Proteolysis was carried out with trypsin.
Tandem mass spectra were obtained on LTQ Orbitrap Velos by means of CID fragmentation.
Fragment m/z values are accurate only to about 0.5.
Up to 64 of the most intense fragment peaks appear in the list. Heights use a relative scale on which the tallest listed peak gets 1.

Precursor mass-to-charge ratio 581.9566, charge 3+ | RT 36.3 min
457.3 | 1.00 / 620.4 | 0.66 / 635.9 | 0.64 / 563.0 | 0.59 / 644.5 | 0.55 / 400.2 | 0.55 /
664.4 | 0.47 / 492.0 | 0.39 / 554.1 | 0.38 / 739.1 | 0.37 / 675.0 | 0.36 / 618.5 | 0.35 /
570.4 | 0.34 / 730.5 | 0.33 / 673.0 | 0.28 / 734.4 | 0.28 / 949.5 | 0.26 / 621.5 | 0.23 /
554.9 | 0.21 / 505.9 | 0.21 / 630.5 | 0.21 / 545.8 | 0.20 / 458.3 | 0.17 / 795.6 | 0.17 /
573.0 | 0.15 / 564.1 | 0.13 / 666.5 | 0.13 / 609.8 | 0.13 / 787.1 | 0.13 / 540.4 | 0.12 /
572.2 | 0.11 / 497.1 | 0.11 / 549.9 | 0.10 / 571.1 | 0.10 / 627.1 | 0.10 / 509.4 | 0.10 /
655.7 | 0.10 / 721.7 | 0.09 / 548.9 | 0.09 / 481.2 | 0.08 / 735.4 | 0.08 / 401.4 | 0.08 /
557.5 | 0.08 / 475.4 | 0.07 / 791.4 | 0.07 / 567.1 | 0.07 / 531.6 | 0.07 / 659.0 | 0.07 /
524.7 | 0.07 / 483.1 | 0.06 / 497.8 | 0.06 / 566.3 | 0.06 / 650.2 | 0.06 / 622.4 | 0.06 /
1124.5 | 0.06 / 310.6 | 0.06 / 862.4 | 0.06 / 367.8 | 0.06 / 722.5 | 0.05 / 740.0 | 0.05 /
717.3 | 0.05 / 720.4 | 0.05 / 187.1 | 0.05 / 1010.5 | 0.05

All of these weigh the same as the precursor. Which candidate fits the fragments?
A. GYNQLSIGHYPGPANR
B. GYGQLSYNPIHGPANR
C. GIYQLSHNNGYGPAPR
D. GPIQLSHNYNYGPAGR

Candidate D: GPIQLSHNYNYGPAGR.

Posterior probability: 0.99
Annotation: y4 at 400.2, y5 at 457.3, y6 at 620.4, y6++ at 310.6, y7 at 734.4, y11++ at 618.5, y12++ at 675.0, y13++ at 739.1, y14++ at 795.6, b5 at 509.4, b9 at 1010.5, b9++ at 505.9, b10 at 1124.5, b10++ at 563.0, b11++ at 644.5, b12++ at 673.0, b13++ at 721.7, y7-NH3 at 717.3, y4 isotope at 401.4, y5 isotope at 458.3, y6 isotope at 621.5, y7 isotope at 735.4